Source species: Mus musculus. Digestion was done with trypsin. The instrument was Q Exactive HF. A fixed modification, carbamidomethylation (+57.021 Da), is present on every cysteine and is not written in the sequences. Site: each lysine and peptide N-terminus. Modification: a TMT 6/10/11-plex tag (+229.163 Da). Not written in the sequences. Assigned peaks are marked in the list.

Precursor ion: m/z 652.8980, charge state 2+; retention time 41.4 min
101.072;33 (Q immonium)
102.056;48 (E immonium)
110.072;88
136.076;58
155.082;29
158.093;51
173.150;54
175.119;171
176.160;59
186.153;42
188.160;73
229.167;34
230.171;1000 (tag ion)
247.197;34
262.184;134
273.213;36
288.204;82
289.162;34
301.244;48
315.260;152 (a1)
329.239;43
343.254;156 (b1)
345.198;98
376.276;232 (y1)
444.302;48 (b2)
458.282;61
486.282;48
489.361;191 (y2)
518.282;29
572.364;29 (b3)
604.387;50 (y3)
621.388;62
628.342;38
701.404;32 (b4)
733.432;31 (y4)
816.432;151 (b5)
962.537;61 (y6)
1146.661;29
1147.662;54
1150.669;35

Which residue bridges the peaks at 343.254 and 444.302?
Gap of 101.048 observed, consistent with residue mass 101.048 for threonine (T).

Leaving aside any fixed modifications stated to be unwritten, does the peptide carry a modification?
No, none to report.

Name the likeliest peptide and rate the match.
- ITQEDIK, very strong, 99%

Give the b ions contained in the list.
b1, b2, b3, b4 and b5.